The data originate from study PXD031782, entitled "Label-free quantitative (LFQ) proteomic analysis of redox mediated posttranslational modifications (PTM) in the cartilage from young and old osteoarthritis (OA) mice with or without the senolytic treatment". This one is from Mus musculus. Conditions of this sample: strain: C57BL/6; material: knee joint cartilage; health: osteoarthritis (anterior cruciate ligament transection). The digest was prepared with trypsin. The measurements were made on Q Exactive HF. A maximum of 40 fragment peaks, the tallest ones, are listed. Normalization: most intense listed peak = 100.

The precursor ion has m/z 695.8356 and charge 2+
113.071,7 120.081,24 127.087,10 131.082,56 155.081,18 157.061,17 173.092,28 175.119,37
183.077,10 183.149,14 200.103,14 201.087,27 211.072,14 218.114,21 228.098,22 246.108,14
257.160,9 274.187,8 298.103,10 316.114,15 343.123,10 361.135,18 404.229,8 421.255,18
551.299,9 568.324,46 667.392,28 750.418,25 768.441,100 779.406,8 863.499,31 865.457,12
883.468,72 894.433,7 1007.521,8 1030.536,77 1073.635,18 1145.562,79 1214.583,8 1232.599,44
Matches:
* (cam)-TSDFDTVFFVR | 85%
Chemical formula: C64H91N15O20
Theoretical neutral mass: 1389.6565 Da
Error: +0.1 ppm
Share of listed intensity explained: 72%
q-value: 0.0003
Species: Mus musculus
Observed mass: 1389.657 Da
Order not fixed by the main ion series: none
Marked peaks: y1 (175.119), y2 (274.187), y3 (421.255), y4 (568.324), y5 (667.392), y6 (768.441), y7 (883.468), y8 (1030.536), y9 (1145.562), y10 (1232.599), b2 (246.108), b3 (361.135), y2-NH3 (257.160), y3-NH3 (404.229), y4-NH3 (551.299), y7-H2O (865.457), y10-H2O (1214.583), b2-H2O (228.098), b3-H2O (343.123), a1 (131.082), a2 (218.114), Imm-F (120.081)